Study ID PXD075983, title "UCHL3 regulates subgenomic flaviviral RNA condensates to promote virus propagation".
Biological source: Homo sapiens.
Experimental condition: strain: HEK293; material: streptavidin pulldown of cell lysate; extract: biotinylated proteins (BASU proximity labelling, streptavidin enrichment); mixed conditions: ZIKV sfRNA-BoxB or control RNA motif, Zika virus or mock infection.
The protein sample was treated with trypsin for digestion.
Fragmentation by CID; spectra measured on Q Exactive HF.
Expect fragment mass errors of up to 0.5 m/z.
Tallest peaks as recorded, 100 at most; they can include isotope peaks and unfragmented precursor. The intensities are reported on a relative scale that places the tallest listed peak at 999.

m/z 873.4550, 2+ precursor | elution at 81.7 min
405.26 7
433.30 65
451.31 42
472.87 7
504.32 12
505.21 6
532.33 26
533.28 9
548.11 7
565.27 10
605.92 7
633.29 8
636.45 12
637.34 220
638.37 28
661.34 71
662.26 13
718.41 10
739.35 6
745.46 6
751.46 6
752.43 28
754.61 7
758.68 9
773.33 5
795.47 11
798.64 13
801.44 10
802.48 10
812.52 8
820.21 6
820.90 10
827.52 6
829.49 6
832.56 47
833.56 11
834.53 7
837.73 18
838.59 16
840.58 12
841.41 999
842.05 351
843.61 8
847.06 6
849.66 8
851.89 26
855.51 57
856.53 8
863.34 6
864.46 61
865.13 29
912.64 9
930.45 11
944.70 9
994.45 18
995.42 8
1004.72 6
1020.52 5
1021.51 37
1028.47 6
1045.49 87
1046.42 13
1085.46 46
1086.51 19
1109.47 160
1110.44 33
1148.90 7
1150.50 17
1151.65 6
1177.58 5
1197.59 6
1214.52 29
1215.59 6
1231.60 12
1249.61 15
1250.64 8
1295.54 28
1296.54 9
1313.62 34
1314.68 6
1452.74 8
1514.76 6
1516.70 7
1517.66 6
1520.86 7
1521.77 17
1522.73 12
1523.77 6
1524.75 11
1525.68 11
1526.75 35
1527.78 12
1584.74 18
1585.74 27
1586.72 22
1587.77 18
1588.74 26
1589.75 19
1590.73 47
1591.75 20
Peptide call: [+304.2071]-QVEGM[+15.9949]EDWK[+304.2071]
Est. probability: 0.99
Also possible: n/a
Calculated mass: 1744.8951 Da
Error: +0.2 ppm
Bonds covered: 6 of 8
From protein: Zinc-alpha-2-glycoprotein (AZGP1, P25311)
Species: Homo sapiens
What each peak is:
y2	637.34
b7	1109.47
b3	661.34
y6	1085.46
y1	451.31
y8	1313.62
b7 13C	1110.44
y7	1214.52
y2 13C	638.37
y3	752.43
b2	532.33
y6 13C	1086.51
b3 13C	662.26
b2 13C	533.28
y7 13C	1215.59
y8 13C	1314.68